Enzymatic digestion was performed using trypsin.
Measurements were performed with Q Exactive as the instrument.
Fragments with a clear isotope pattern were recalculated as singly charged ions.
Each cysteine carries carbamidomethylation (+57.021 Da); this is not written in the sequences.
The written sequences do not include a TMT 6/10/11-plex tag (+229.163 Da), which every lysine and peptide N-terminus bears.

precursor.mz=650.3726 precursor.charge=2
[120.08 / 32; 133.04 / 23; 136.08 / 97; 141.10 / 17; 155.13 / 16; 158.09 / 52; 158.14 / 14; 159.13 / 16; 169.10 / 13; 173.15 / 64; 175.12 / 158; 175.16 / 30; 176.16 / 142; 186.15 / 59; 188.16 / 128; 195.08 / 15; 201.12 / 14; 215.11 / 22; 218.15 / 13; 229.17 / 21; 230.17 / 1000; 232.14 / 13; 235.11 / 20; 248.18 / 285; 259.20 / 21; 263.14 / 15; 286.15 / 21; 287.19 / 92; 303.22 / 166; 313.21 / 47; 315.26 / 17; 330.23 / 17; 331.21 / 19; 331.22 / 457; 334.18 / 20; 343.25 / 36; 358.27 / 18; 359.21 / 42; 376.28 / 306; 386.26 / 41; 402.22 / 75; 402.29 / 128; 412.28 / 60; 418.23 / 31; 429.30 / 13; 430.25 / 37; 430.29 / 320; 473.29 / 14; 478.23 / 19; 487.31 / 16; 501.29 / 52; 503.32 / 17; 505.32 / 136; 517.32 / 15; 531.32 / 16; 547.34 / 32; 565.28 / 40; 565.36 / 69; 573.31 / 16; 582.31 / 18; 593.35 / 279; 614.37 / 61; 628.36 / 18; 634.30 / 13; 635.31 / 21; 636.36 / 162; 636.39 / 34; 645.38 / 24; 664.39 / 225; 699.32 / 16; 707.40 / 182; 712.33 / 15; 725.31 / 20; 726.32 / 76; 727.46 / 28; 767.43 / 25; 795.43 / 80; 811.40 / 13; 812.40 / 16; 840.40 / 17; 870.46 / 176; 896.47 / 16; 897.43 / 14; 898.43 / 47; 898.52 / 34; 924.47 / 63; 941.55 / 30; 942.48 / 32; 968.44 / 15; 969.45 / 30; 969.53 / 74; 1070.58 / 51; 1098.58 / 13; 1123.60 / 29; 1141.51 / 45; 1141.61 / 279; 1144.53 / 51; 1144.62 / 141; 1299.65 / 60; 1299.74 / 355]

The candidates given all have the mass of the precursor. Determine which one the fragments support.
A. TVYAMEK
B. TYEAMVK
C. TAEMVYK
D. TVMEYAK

Selected: A, TVYAMEK. Series b and y, matched ions: 12 for A, 4 for B, 4 for C and 6 for D.

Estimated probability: 99%
Annotated peaks:
- y1 +K, 376.28
- y2 +E, 505.32
- y3 +M, 636.36
- y4 +A, 707.40
- y5 +Y, 870.46
- y6 +V, 969.53
- b1 +T, 331.22
- b2 +V, 430.29
- b3 +Y, 593.35
- b4 +A, 664.39
- b5 +M, 795.43
- b6 +E, 924.47
- y1-18, 358.27
- y2-18, 487.31
- b2-18, 412.28
- a1, 303.22
- a2, 402.29
- a3, 565.36
- a4, 636.39
- a5, 767.43
- a6, 896.47
- precursor, 1299.74
- VYA internal, 334.18
- Imm-Y, 136.08
- cleaved tag, 230.17